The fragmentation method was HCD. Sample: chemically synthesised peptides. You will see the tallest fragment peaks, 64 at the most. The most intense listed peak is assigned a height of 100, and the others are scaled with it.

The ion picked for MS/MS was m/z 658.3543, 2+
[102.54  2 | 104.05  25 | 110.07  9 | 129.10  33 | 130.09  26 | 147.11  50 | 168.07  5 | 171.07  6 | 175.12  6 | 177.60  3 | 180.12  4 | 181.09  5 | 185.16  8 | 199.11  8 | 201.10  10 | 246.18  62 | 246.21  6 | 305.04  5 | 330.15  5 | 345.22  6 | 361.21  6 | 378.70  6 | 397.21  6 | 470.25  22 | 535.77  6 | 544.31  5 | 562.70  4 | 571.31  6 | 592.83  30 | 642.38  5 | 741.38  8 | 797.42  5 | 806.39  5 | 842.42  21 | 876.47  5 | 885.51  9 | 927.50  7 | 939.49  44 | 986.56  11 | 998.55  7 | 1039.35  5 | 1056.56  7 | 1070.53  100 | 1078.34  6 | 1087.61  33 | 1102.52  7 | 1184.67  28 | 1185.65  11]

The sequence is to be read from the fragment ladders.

Given a precursor m/z of 658.3543 and a charge of 2+, the neutral mass equals 1314.694 Da.

From the C-terminus, the y series, with water plus one proton (19.018) as its origin:
y1 147.11: +128.09 = K
y2 246.18: +99.07 = V
y3 361.21: +115.03 = D
y? 642.38: +281.17 = an unassigned stretch
y? 885.51: +243.13 = a gap, perhaps D + K, or R + S
y? 986.56: +101.05 = T
y? 1087.61: +101.05 = T
y? 1184.67: +97.06 = P
MH+ - last y ion: 131.03 = M

b series (read from the N-terminus; start 1.007, a proton):
b? 330.15: +329.14 = an unassigned stretch
b? 842.42: +512.27 = an unassigned stretch
b? 1070.53: +228.11 = a gap, perhaps D + L/I, or E + V, or M + P
Whole peptide (MH+, less water) minus the last b ion: 227.16 = a gap, perhaps K + V

The complement of y 642.38 lies 168.09 from b 842.42: a gap, perhaps A + P
The complement of y 361.21 lies 113.08 from b 842.42: L/I

Together the steps give MPTT<gap 243.13><gap 168.09>LDVK, with each open stretch written as its mass. Leu and Ile weigh the same, so both are written L.

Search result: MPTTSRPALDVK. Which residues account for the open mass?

SR accounts for the 243.13 gap (calc. 243.133).
PA accounts for the 168.09 gap (calc. 168.090).
Peptide mass: 1314.697 Da (calculated).

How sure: 0.99
Annotated peaks: 104.05 -> M immonium, 129.10 -> y1-H2O, 130.09 -> y1-NH3, 147.11 -> y1, 181.09 -> int PT-H2O, 199.11 -> int PT, 201.10 -> a2, 246.18 -> y2, 330.15 -> b3, 361.21 -> y3, 397.21 -> int PALD, 535.77 -> b10++, 544.31 -> y10++, 592.83 -> y11++, 642.38 -> y6, 842.42 -> b8, 885.51 -> y8, 986.56 -> y9, 1070.53 -> b10, 1087.61 -> y10, 1184.67 -> y11